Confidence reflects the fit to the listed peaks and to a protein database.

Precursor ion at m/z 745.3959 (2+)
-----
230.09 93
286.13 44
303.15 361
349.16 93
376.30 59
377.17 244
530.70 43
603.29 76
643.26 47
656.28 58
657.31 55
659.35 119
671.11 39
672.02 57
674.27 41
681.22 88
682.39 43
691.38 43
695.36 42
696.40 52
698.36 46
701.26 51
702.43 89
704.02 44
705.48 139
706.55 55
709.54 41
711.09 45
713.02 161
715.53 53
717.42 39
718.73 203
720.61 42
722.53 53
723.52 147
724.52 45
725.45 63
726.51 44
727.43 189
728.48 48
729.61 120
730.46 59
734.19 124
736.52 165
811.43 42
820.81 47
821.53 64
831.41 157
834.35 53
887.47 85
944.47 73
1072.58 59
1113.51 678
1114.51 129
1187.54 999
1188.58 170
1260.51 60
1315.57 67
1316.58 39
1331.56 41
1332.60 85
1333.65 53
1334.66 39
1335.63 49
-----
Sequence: [TMT6plex]-FPEVELQDQR - confident
Mods: a TMT 6/10/11-plex tag on the N-terminus
Theoretical neutral mass: 1488.7775 Da
Intensity explained: 55%
Bond coverage: 8 of 9
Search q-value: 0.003
Source protein: Isoform 1 of Serine/threonine-protein kinase B-raf (Braf, P28028-1)
Residues: 366-375
Assigned peaks: 286.13 (y2-NH3); 303.15 (y2); 349.16 (a1); 377.17 (b1); 603.29 (b3); 659.35 (y5); 674.27 (a4); 702.43 (b4); 736.52 (p-H2O++); 831.41 (b5); 887.47 (y7); 944.47 (b6); 1072.58 (b7); 1113.51 (y9); 1114.51 (y9 M+1); 1187.54 (b8); 1188.58 (b8 M+1); 1315.57 (b9); 1316.58 (b9 M+1)

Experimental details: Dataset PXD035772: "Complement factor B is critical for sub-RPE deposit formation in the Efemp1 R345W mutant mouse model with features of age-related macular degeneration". Source organism: Mus musculus. Enzyme used for proteolysis: trypsin. The fragmentation method was CID, and the measurements were made on Orbitrap Fusion Lumos. Fragments were measured at unit resolution, so match them within 0.5 m/z.